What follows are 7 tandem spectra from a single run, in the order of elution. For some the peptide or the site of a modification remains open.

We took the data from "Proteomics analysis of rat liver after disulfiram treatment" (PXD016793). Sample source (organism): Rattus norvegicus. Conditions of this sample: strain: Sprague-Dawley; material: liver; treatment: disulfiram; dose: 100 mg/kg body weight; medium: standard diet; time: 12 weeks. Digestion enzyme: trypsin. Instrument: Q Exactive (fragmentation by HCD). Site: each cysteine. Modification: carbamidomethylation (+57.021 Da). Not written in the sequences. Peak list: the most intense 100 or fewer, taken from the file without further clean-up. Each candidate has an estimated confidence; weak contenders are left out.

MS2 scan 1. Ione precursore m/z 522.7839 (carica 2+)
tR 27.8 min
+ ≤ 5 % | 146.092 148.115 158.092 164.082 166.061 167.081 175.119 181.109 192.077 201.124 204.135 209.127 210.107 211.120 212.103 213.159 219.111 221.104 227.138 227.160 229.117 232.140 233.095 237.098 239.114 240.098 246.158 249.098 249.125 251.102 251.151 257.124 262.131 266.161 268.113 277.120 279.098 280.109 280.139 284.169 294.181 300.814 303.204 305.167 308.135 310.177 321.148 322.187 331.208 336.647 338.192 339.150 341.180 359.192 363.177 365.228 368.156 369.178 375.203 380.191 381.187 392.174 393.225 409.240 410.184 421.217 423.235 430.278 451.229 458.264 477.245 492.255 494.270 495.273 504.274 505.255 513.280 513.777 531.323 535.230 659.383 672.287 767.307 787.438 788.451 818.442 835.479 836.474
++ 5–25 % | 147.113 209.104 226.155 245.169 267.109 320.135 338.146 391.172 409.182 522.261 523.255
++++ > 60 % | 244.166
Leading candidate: QQQQTVVGR picked at isotope +1 (90%)
Cleavages seen: 7 of 8 | Species: Rattus norvegicus | Residues the ladder does not order: none
Fragment matches: 158.092 -> y(1)-17 | 175.119 -> y(1) | 232.140 -> y(2) | 239.114 -> b(2)-18 | 240.098 -> b(2)-17 | 257.124 -> b(2) | 331.208 -> y(3) | 368.156 -> b(3)-17 | 430.278 -> y(4) | 513.280 -> p-18^2+ | 531.323 -> y(5) | 659.383 -> y(6) | 787.438 -> y(7)

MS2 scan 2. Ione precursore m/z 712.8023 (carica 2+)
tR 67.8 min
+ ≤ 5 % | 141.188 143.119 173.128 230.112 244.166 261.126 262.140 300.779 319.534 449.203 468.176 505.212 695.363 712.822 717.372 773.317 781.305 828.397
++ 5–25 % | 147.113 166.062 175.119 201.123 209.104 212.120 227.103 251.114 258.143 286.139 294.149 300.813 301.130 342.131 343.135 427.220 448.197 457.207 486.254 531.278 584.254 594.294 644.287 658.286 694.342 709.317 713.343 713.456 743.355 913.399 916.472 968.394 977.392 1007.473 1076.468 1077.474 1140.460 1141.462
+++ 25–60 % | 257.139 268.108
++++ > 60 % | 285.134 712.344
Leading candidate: FHYGFN(deam)SNYM(ox)K (90%) or FHYGFNSN(deam)YM(ox)K (10%)
These differ only in where the modification sits.
Cleavages seen: 8 of 10 | Species: Rattus norvegicus | Residues the ladder does not order: F1-H2, S7-N8
Fragment matches, assuming the first: 147.113 -> y(1) | 257.139 -> a(2) | 258.143 -> a(2) iso1 | 285.134 -> b(2) | 286.139 -> b(2) iso1 | 294.149 -> y(2) | 301.130 -> internal HY | 448.197 -> b(3) | 449.203 -> b(3) iso1 | 457.207 -> y(3) | 505.212 -> b(4) | 658.286 -> y(5) | 709.317 -> y(6)-64 | 773.317 -> y(6) | 913.399 -> y(8)-64 | 968.394 -> b(8) | 977.392 -> y(8) | 1076.468 -> y(9)-64 | 1077.474 -> y(9)-64 iso1 | 1140.460 -> y(9) | 1141.462 -> y(9) iso1

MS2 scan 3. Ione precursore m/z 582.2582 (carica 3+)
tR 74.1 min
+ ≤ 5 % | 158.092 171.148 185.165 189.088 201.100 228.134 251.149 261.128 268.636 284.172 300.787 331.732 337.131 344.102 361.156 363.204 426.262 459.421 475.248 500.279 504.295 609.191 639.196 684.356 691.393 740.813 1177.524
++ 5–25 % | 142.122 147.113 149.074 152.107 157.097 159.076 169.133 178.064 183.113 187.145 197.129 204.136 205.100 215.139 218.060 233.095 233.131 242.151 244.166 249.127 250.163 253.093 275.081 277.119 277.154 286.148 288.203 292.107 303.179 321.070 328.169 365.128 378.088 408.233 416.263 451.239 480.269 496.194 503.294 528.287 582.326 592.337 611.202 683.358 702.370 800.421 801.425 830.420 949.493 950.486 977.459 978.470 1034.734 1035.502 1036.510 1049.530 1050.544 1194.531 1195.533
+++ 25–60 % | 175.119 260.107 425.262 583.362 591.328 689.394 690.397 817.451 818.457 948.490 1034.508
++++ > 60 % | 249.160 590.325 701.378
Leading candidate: YIGGCCGFEP(ox)YHIR (75%) or something else (25%)
Fragment matches: 158.092 -> y(1)-17 | 175.119 -> y(1) | 228.134 -> internal IGG | 249.160 -> a(2) | 250.163 -> a(2) iso1 | 275.081 -> internal GGC | 277.154 -> b(2) | 286.148 -> y(4)-17^2+ | 288.203 -> y(2) | 365.128 -> internal CGF | 378.088 -> internal GCC | 408.233 -> y(3)-17 | 425.262 -> y(3) | 426.262 -> y(3) iso1 | 701.378 -> y(5) | 830.420 -> y(6) | 1034.508 -> y(8) | 1035.502 -> y(8) iso1 | 1036.510 -> y(8) iso2 | 1177.524 -> y(9)-17 | 1194.531 -> y(9) | 1195.533 -> y(9) iso1

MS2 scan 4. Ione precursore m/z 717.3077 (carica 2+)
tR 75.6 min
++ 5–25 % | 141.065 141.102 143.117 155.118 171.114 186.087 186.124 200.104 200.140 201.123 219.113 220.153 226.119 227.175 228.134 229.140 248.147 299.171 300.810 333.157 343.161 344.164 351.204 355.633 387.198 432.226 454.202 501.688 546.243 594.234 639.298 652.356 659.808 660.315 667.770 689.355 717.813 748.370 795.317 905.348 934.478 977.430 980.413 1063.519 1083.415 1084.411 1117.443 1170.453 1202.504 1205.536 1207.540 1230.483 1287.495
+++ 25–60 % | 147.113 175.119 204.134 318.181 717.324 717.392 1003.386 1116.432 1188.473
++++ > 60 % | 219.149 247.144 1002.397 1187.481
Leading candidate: VFANPEDCAGFGK plus a sodium ion in place of a proton (+21.982 Da), site not determined (90%)
Species: Rattus norvegicus
Fragment matches: 147.113 -> y(1) | 186.087 -> internal AN | 186.124 -> y(2)-18 | 204.134 -> y(2) | 219.113 -> internal FA | 219.149 -> a(2) | 220.153 -> a(2) iso1 | 247.144 -> b(2) | 248.147 -> b(2) iso1 | 318.181 -> b(3) | 333.157 -> internal FAN | 351.204 -> y(3) | 432.226 -> b(4) | 594.234 -> y(11)^2+ | 639.298 -> y(6) | 667.770 -> y(12)^2+ | 795.317 -> b(7) | 905.348 -> y(8) | 1002.397 -> y(9) | 1083.415 -> b(10) | 1084.411 -> b(10) iso1 | 1116.432 -> y(10) | 1117.443 -> y(10) iso1 | 1170.453 -> y(11)-17 | 1187.481 -> y(11) | 1230.483 -> b(11) | 1287.495 -> b(12)

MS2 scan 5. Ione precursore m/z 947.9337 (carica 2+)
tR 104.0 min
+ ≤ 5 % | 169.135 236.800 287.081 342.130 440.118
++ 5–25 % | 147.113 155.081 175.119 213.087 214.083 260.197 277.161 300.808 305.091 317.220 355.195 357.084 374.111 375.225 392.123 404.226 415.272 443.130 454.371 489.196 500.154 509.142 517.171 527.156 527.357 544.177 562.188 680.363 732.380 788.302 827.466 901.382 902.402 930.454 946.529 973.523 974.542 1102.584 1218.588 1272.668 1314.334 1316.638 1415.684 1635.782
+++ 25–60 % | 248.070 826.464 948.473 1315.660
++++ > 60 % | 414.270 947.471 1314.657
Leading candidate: SCGSSTPDEFPSDIPGIK picked at isotope +1 (99%)
Cleavages seen: 12 of 17 | Species: Rattus norvegicus | Residues the ladder does not order: S1-C2, S5-T6, P7-D8, P11-D13
Fragment matches: 147.113 -> y(1) | 155.081 -> internal PG | 213.087 -> internal PD | 248.070 -> b(2) | 260.197 -> y(2) | 287.081 -> b(3)-18 | 305.091 -> b(3) | 317.220 -> y(3) | 342.130 -> internal PDE | 374.111 -> b(4)-18 | 392.123 -> b(4) | 414.270 -> y(4) | 415.272 -> y(4) iso1 | 489.196 -> internal PDEF | 527.357 -> y(5) | 562.188 -> b(6)-18 | 826.464 -> y(8) | 827.466 -> y(8) iso1 | 973.523 -> y(9) | 1102.584 -> y(10) | 1314.657 -> y(12) | 1315.660 -> y(12) iso1

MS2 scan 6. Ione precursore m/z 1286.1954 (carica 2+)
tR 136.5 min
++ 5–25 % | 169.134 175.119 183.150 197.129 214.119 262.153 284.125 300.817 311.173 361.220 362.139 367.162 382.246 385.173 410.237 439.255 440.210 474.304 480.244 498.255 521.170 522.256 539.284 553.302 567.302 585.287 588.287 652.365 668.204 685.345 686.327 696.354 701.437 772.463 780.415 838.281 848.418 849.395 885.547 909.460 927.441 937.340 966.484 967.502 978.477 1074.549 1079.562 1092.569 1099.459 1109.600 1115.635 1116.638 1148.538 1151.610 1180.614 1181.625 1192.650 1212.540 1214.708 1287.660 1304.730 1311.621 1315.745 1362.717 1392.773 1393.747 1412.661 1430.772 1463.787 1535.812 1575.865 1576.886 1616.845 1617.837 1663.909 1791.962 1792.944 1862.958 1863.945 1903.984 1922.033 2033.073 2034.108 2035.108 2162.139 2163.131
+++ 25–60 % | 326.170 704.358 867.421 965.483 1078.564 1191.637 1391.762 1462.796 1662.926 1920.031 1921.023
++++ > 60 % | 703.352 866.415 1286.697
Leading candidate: VNPVEIGAESLASLLIVYPW(ox)TQR (55%) or VNPVEIGAESLASLLIVYP(ox)WTQR (15%) or something else (30%)
These differ only in where the modification sits.
Fragment matches, assuming the first: 169.134 -> internal PV-28 | 175.119 -> y(1) | 197.129 -> internal PV | 214.119 -> b(2) | 311.173 -> b(3) | 326.170 -> internal PVE | 382.246 -> a(4) | 410.237 -> b(4) | 439.255 -> internal PVEI | 440.210 -> internal NPVE | 522.256 -> b(5)-17 | 539.284 -> b(5) | 588.287 -> y(4)-18 | 652.365 -> b(6) | 685.345 -> y(5)-18 | 686.327 -> y(5)-17 | 703.352 -> y(5) | 704.358 -> y(5) iso1 | 780.415 -> b(8) | 848.418 -> y(6)-18 | 849.395 -> y(6)-17 | 866.415 -> y(6) | 867.421 -> y(6) iso1 | 909.460 -> b(9) | 965.483 -> y(7) | 966.484 -> y(7) iso1 | 978.477 -> b(10)-18 | 1078.564 -> y(8) | 1079.562 -> y(8) iso1 | 1092.569 -> b(11)-17 | 1109.600 -> b(11) | 1180.614 -> b(12) | 1181.625 -> b(12) iso1 | 1191.637 -> y(9) | 1192.650 -> y(9) iso1 | 1304.730 -> y(10) | 1362.717 -> b(14)-18 | 1391.762 -> y(11) | 1392.773 -> y(11) iso1 | 1462.796 -> y(12) | 1463.787 -> y(12) iso1 | 1575.865 -> y(13) | 1662.926 -> y(14) | 1791.962 -> y(15) | 1920.031 -> y(17) | 1921.023 -> y(17) iso1 | 1922.033 -> y(17) iso2 | 2033.073 -> y(18) | 2162.139 -> y(19) | 2163.131 -> y(19) iso1

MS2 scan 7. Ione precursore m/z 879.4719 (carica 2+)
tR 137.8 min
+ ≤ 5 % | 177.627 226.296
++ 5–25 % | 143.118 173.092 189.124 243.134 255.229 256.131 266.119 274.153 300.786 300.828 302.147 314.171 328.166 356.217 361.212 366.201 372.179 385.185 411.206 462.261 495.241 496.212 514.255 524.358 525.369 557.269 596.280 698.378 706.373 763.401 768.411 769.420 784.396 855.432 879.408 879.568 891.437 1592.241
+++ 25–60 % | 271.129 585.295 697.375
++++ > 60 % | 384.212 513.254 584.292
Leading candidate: (fo)-IEIEAIAVQGPFTTAGL (90%)
Cleavages seen: 11 of 16 | Species: Rattus norvegicus | Residues the ladder does not order: I1-E2, V8-Q9, P11-F12, T14-A15, G16-L17
Fragment matches: 173.092 -> internal TA | 189.124 -> y(2) | 243.134 -> a(2) | 271.129 -> b(2) | 302.147 -> internal GPF | 314.171 -> internal IEA | 356.217 -> a(3) | 361.212 -> y(4) | 366.201 -> b(3)-18 | 372.179 -> internal EIE | 384.212 -> b(3) | 462.261 -> y(5) | 495.241 -> b(4)-18 | 513.254 -> b(4) | 514.255 -> b(4) iso1 | 584.292 -> b(5) | 585.295 -> b(5) iso1 | 697.375 -> b(6) | 698.378 -> b(6) iso1 | 706.373 -> y(7) | 763.401 -> y(8) | 768.411 -> b(7) | 769.420 -> b(7) iso1